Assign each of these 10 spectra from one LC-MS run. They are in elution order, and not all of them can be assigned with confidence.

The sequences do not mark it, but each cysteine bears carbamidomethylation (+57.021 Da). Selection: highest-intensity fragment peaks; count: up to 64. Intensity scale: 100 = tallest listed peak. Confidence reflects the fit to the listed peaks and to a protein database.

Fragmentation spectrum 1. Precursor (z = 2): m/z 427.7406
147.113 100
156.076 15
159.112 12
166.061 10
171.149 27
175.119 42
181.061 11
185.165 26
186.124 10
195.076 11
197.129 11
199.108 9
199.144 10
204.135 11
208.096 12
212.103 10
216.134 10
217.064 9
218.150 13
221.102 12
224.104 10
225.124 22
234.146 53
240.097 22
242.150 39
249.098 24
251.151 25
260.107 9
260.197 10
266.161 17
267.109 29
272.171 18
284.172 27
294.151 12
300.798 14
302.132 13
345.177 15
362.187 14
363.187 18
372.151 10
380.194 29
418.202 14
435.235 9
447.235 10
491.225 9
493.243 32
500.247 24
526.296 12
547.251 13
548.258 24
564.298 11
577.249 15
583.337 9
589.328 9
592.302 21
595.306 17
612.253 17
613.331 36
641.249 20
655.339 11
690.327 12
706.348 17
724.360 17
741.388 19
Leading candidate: IQLHESK (0.99)
Intensity explained: 32%; Taxon: Rattus norvegicus; Order not fixed by the main ion series: none
Annotated peaks:
147.113  y1
234.146  y2
242.150  b2
613.331  y5
380.194  LHE internal
500.247  y4
225.124  b2-17
741.388  y6
363.187  y3
724.360  y6-17
345.177  y3-18
216.134  y2-18

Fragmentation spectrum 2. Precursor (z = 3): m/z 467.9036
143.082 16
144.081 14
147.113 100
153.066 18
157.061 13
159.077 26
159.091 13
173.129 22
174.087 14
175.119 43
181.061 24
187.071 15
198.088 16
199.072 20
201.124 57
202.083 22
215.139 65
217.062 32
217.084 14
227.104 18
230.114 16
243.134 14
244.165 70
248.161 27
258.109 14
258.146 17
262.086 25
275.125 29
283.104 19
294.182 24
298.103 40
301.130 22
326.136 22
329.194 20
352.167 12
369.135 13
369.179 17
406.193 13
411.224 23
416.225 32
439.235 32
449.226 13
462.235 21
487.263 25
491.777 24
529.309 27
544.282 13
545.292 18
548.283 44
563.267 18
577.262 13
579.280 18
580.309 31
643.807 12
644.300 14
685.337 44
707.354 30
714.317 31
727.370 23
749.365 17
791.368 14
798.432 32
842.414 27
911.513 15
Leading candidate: M[Oxidation]NSAALIHHYTK (0.99)
Intensity explained: 23%; Taxon: Rattus norvegicus; Order not fixed by the main ion series: M1-N2, S3-A4
Annotated peaks:
147.113  y1
548.283  y4
685.337  y5
798.432  y6
248.161  y2
262.086  b2
491.777  y8^2
411.224  y3
198.088  b2-64
230.114  SAA internal
911.513  y7
Apparently also in the isolation window: LEDTVKHDWEK (3+), giving b2 243.134, y3 462.235, y4 577.262, y5 714.317, y6 842.414

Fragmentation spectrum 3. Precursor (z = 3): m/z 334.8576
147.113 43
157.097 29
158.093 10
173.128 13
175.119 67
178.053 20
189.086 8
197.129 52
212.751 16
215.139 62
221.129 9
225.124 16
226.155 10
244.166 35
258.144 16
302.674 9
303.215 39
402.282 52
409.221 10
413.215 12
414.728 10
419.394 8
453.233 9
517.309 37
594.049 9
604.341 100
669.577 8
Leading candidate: GVELSDVKR (0.99)
Intensity explained: 52%; Taxon: Rattus norvegicus; Order not fixed by the main ion series: G1-V2, E3-L4
Annotated peaks:
604.341  y5
175.119  y1
402.282  y3
303.215  y2
517.309  y4
157.097  b2
258.144  a3
414.728  b8^2
158.093  y1-17
302.674  y5^2

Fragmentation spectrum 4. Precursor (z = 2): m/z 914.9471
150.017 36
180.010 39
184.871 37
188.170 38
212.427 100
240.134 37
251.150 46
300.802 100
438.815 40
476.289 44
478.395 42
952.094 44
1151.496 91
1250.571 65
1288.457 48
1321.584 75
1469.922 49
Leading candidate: EKLHAVNEEECTTLR (0.60)
Annotated peaks:
1151.496  y9
1321.584  y11
1250.571  y10
240.134  b2-18

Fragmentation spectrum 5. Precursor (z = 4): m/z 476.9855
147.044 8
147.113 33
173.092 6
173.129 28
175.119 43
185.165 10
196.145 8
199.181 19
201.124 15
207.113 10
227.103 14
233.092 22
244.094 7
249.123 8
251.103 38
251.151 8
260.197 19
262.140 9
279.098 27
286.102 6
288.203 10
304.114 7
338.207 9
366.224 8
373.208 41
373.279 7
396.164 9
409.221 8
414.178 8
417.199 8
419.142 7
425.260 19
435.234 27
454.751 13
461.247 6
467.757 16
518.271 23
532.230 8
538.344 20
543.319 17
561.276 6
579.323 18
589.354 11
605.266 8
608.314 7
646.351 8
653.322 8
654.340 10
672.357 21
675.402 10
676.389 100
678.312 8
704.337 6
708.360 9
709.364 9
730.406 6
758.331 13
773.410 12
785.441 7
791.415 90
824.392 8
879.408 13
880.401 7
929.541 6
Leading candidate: LITSDKVENFSEEHEK (0.60)
Annotated peaks:
147.113  y1
435.234  b8-17^2
199.181  a2
758.331  y6
207.113  y3^2

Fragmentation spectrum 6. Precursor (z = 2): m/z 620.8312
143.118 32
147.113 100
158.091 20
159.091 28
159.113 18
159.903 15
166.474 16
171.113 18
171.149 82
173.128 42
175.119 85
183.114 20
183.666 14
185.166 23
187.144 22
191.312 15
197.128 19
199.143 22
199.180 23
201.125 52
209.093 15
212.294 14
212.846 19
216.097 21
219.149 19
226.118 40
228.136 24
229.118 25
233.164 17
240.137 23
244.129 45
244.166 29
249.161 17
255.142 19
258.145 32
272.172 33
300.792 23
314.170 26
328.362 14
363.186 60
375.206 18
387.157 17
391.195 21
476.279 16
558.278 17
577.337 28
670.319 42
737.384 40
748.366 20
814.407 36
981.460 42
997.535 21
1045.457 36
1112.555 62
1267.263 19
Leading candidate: KDFINFISEK (0.99)
Intensity explained: 28%; Taxon: Rattus norvegicus; Order not fixed by the main ion series: N5-F6, S8-E9
Annotated peaks:
147.113  y1
1112.555  y9
363.186  y3
244.129  b2
226.118  b2-18
737.384  y6
258.145  y2-18
997.535  y8
391.195  b3
748.366  b6-17
476.279  y4

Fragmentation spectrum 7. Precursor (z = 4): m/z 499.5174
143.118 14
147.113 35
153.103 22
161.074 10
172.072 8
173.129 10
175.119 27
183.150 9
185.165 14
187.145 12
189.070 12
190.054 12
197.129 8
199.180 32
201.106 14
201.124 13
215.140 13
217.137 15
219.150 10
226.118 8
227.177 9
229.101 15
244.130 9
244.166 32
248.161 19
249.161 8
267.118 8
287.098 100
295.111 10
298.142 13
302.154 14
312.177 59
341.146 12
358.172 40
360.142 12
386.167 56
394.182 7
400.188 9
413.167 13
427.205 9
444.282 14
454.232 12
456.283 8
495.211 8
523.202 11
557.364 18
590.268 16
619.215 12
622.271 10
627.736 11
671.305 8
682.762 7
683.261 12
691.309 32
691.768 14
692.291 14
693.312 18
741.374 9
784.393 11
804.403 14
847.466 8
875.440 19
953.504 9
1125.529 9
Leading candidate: LGMIVDKIDTDKDGFVTK (0.90)
Intensity explained: 12%; Taxon: Rattus norvegicus; Order not fixed by the main ion series: L1-M3, I4-V5, D6-I8, D9-V16
Annotated peaks:
147.113  y1
153.103  b2-18
248.161  y2
302.154  b3
143.118  a2
1125.529  y10
741.374  y13^2
847.466  y15^2
Apparently also in the isolation window: VEVRPM[Oxidation]MYVALTYDHR (4+), giving y1 175.119, y2 312.177, y3 427.205, y4 590.268, y6 804.403, y7 875.440

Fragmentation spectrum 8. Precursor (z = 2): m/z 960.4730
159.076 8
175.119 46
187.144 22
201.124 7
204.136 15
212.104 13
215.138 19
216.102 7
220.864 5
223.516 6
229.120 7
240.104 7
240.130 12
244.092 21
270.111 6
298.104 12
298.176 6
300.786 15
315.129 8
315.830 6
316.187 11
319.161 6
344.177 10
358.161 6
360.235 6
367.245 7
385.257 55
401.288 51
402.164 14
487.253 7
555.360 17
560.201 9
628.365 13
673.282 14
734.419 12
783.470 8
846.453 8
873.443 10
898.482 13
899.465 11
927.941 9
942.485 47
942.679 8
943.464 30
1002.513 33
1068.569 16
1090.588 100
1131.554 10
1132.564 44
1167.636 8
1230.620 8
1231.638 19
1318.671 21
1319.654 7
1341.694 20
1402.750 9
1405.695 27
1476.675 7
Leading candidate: SAQDLSSVSM[Oxidation]DEVGIPLR (0.99)
Intensity explained: 35%; Order not fixed by the main ion series: S1-A2, Q3-D4, S9-M10, E12-V13, G14-I15, P16-L17
Annotated peaks:
385.257  y3
175.119  y1
1132.564  y10
1405.695  y13
1318.671  y12
1341.694  y13-64
1231.638  y11
555.360  y5
1068.569  y10-64
402.164  b4
898.482  y8
1167.636  y11-64
315.129  AQD internal
159.076  b2
783.470  y7
367.245  y3-18
270.111  b3-17

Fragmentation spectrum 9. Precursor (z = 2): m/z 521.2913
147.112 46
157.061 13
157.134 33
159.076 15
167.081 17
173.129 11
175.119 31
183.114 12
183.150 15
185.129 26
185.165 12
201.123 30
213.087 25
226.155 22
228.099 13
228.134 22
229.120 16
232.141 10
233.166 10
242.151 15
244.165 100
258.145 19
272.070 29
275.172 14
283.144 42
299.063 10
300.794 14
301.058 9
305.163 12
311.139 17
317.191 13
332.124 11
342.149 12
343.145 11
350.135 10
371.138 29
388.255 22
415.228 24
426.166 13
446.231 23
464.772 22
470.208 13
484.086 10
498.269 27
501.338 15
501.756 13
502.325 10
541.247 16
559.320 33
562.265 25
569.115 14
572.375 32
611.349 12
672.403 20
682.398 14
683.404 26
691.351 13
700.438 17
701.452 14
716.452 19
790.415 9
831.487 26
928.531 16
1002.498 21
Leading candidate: [Gln->pyro-Glu]-QMVQAILQK (0.99)
Intensity explained: 18%; Taxon: Rattus norvegicus; Order not fixed by the main ion series: Q1-V3
Annotated peaks:
147.112  y1
572.375  y5
683.404  y6-17
388.255  y3
258.145  y2-17
700.438  y6
541.247  b5
501.338  y4
275.172  y2
470.208  b4
342.149  b3

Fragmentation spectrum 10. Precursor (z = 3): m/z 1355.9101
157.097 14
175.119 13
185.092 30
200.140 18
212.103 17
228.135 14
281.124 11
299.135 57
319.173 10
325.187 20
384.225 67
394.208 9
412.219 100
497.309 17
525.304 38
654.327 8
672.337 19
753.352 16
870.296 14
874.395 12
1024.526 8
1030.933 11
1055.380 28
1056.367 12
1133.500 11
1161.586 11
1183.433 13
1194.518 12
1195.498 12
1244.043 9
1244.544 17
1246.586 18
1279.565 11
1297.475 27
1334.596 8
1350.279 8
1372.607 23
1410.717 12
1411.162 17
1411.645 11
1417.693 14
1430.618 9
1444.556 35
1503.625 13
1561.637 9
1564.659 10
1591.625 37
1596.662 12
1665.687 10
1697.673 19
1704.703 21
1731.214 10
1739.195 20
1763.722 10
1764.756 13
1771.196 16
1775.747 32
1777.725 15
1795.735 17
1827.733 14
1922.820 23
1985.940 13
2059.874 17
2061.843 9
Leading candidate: SPNIIM[Oxidation]SDADM[Oxidation]DWAVEQAHFALFFNQGQCCCAGSR (0.99)
Intensity explained: 76%; Taxon: Rattus norvegicus; Order not fixed by the main ion series: S1-P2, S7-D8, A9-D10, M11-D12, E16-A18, G27-Q28, C29-A32, G33-S34
Annotated peaks:
412.219  b4
384.225  a4
299.135  b3
525.304  b5
1591.625  y13
1444.556  y12
1775.747  y15
185.092  b2
1055.380  y9
1297.475  y11
1922.820  y16
1372.607  y23^2
1704.703  y14
325.187  PNI internal
672.337  b6
1697.673  y29^2
200.140  NI-28 internal
212.103  PN internal
1244.544  y21^2 isotope
497.309  a5
2059.874  y17
1771.196  y30^2
1827.733  y31^2
228.135  NI internal
870.296  y7
157.097  a2
1183.433  y10
1503.625  y25^2
175.119  y1
1194.518  y20^2
1596.662  y27^2
874.395  b8
1279.565  y22^2
281.124  b3-18
1665.687  y29-64^2
319.173  y3
1564.659  y27-64^2
1561.637  b14-18
1244.043  y21^2
394.208  b4-18
654.327  b6-18
Apparently also in the isolation window: AFTSQASATMHLPATIGDYTDFYSSLQHATNVGIM[Oxidation]FR (3+), giving y9 1024.526, b11 1133.500, y10 1161.586, b12 1246.586

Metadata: The sample derives from Rattus norvegicus. Conditions of this sample: strain: Sprague-Dawley; material: liver; treatment: none (standard diet alone); dose: 0 mg/kg body weight; medium: standard diet; time: 12 weeks. Protease: trypsin. The instrument was Q Exactive, and the fragmentation method was HCD.